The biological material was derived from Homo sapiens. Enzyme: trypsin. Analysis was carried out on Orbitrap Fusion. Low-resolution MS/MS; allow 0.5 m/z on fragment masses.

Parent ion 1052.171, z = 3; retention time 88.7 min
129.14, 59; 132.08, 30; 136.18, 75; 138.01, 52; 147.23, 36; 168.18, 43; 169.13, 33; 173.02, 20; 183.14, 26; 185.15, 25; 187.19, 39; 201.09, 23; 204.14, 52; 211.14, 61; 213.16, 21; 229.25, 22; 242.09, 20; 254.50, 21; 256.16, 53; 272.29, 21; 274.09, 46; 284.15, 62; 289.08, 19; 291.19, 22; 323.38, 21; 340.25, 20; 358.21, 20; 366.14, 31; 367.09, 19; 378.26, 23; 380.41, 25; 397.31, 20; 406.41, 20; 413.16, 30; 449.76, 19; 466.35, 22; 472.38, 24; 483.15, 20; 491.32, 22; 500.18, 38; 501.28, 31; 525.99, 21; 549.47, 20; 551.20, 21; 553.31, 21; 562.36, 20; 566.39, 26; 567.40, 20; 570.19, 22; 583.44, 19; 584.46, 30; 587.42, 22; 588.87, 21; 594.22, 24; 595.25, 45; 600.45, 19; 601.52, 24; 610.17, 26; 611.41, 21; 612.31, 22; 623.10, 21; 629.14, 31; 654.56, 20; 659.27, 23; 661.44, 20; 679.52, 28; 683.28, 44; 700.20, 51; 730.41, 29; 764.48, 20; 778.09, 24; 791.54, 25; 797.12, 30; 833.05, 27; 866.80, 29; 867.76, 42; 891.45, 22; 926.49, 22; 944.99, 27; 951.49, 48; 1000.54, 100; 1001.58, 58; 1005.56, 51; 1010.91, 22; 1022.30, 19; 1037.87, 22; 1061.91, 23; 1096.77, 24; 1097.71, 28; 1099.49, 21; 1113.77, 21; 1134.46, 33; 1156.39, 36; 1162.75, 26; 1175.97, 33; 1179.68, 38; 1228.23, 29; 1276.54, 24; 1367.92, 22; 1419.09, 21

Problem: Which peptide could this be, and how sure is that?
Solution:
* NGDNVEAPPVYDSYEVEYLPIEGLLSSGK (prob. 0.99)

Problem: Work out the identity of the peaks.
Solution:
1000.54 y10+
136.18 imm(Y)
129.14 y1-H2O+
1001.58 y10+ M+1
204.14 y2+
700.20 b7+
683.28 b7-NH3+
500.18 b5+
1179.68 y21++
147.23 y1+
1156.39 b11+
629.14 b6+
1228.23 y22++
1276.54 b23++ or y12+
378.26 y4+
491.32 y5+
291.19 y3+
1113.77 y11+
483.15 b5-NH3+
661.44 y7+

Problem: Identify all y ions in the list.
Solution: y1, y2, y3, y4, y5, y7, y10, y11, y21 and y22.